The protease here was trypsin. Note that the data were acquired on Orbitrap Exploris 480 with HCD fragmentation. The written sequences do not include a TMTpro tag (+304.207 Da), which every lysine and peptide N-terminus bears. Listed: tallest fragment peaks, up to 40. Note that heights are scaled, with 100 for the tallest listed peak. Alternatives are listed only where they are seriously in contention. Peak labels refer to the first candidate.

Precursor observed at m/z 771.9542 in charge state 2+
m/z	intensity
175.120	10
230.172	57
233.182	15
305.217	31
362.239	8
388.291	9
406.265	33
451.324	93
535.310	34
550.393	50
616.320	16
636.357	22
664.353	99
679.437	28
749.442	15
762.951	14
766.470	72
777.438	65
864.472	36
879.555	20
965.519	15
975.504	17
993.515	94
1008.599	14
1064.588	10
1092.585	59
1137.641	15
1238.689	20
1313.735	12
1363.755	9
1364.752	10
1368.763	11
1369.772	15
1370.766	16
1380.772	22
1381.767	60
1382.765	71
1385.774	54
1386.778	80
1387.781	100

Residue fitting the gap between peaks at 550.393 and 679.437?
The step is 129.044; glutamate (E) has residue mass 129.043 and matches it.

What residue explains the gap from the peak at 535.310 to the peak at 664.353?
The residue matching the gap of 129.043 is glutamate (E), residue mass 129.043.

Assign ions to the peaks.
- 305.217: tag ion
- 406.265: b1
- 451.324: y1
- 535.310: b2
- 550.393: y2
- 636.357: a3
- 664.353: b3
- 679.437: y3
- 749.442: y4-NH3
- 762.951: p-H2O++
- 766.470: y4
- 777.438: b4
- 864.472: b5
- 879.555: y5
- 965.519: a6
- 975.504: b6-H2O
- 993.515: b6
- 1008.599: y6
- 1064.588: a7
- 1092.585: b7
- 1137.641: y7

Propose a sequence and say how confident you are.
TEEISEVK
Estimated probability: 99%
Other possibilities: none